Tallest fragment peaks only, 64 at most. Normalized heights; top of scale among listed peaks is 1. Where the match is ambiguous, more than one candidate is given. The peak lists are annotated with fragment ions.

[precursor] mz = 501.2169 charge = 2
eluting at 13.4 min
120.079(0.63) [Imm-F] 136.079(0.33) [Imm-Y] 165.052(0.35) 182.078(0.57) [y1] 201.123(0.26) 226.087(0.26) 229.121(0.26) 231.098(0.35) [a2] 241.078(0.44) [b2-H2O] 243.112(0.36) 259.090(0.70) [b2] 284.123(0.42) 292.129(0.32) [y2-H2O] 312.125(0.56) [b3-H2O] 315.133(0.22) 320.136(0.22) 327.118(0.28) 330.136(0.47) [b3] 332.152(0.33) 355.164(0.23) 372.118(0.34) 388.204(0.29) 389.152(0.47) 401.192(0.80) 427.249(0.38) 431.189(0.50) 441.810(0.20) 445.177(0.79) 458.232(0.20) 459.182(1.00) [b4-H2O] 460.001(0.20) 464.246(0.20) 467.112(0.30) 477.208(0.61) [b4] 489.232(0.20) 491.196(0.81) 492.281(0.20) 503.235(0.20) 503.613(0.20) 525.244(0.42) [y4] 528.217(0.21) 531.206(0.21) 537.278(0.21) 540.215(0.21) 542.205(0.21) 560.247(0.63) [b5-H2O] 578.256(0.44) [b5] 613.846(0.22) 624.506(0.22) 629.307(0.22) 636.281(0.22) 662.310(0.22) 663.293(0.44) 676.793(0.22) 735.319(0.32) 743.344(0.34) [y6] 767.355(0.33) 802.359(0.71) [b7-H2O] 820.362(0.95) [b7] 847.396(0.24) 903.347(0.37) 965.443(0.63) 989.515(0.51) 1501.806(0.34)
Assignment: EEAFTNQY
Probability correct: 98%
Modifications: none | Elemental formula: C44H60N10O17 | Error: +5.4 ppm | Intensity explained: 39% | Source protein: Histone-lysine N-methyltransferase SETD5 (SETD5, Q9C0A6) | Order not fixed by the main ion series: N6-Q7

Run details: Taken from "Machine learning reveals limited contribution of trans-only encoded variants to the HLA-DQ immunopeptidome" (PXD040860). In terms of species, the sample is from Homo sapiens. The samples were not digested with a protease. Spectra were acquired on TripleTOF 5600.